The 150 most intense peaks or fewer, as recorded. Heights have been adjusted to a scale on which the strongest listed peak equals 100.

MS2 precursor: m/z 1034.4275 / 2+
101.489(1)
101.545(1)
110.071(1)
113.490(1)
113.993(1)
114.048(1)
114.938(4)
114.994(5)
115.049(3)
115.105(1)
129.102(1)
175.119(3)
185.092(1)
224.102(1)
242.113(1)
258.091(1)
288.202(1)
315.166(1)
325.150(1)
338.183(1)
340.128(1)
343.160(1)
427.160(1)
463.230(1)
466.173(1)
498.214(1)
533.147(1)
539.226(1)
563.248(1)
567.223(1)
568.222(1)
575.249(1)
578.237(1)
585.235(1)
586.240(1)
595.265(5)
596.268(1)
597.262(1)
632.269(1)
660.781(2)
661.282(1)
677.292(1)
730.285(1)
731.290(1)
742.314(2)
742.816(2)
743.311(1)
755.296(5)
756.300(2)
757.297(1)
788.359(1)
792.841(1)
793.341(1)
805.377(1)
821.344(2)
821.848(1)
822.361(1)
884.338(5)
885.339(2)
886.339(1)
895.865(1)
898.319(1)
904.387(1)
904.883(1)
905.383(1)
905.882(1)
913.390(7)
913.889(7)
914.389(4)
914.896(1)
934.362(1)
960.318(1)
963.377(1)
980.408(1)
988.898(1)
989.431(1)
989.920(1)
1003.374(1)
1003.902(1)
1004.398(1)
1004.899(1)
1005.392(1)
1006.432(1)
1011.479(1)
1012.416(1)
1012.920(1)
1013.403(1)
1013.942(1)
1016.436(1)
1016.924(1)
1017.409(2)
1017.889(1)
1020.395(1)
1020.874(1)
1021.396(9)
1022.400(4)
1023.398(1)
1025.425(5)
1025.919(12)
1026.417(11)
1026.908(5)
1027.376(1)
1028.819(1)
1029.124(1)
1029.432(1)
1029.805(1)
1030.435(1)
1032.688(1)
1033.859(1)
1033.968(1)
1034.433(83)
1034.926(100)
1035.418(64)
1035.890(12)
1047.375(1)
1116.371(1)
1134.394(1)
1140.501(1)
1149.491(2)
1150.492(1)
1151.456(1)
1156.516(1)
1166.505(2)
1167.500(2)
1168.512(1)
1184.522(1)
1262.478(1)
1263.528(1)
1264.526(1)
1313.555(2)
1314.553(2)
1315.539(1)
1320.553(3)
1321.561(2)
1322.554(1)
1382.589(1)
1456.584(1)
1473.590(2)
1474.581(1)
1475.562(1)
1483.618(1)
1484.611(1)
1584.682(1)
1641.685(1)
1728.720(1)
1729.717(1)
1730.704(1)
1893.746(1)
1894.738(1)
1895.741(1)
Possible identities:
  C(+39.99)VPSGTYGNKHEC(+57.02)PC(+57.02)YR (75%)
Peak labels:
- 110.071: Imm-H
- 175.119: y1
- 185.092: int PS
- 224.102: int PSG-H2O
- 242.113: int PSG
- 258.091: int C(+57.02)P
- 338.183: y2
- 340.128: b3
- 343.160: int PSGT
- 427.160: b4
- 463.230: int YGNK
- 466.173: b5-H2O
- 498.214: y3
- 563.248: int PSGTYG
- 567.223: b6-H2O
- 568.222: b6-H2O isotope
- 575.249: y8++
- 578.237: y4-NH3
- 585.235: b6
- 586.240: b6 isotope
- 595.265: y4
- 596.268: y4 isotope
- 632.269: y9++
- 660.781: y10++
- 661.282: y10++ isotope
- 730.285: b7-H2O
- 731.290: b7-H2O isotope
- 742.314: y11++
- 742.816: y11++ isotope
- 743.311: y11++ 2nd isotope
- 755.296: y5
- 756.300: y5 isotope
- 757.297: y5 2nd isotope
- 792.841: y12++
- 793.341: y12++ isotope
- 821.344: y13++
- 821.848: y13++ isotope
- 884.338: y6
- 885.339: y6 isotope
- 886.339: y6 2nd isotope
- 904.387: y15-H2O++
- 904.883: y15-NH3++
- 905.383: y15-NH3++ isotope
- 905.882: y15-NH3++ 2nd isotope
- 913.390: y15++
- 913.889: y15++ isotope
- 914.389: y15++ 2nd isotope
- 914.896: y15++ 3rd isotope
- 1003.374: y7-H2O
- 1021.396: y7
- 1022.400: y7 isotope
- 1023.398: y7 2nd isotope
- 1025.425: precursor-H2O++
- 1025.919: precursor-NH3++
- 1026.417: precursor-NH3++ isotope
- 1149.491: y8
- 1150.492: y8 isotope
- 1156.516: a11
- 1166.505: b11-H2O
- 1167.500: b11-H2O isotope
- 1168.512: b11-H2O 2nd isotope
- 1184.522: b11
- 1263.528: y9
- 1264.526: y9 isotope
- 1313.555: b12
- 1314.553: b12 isotope
- 1320.553: y10
- 1321.561: y10 isotope
- 1322.554: y10 2nd isotope
- 1473.590: b13
- 1474.581: b13 isotope
- 1483.618: y11
- 1484.611: y11 isotope
- 1584.682: y12
- 1641.685: y13
- 1728.720: y14
- 1729.717: y14 isotope
- 1893.746: b16
- 1894.738: b16 isotope
- 1895.741: b16 2nd isotope

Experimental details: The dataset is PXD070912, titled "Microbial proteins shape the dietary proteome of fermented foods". Conditions of this sample: material: tempeh; extract: SDS lysate, S-Trap tryptic peptides. The enzyme used for digestion was trypsin. The measurements used Orbitrap Exploris 480 as the mass spectrometer and HCD for fragmentation.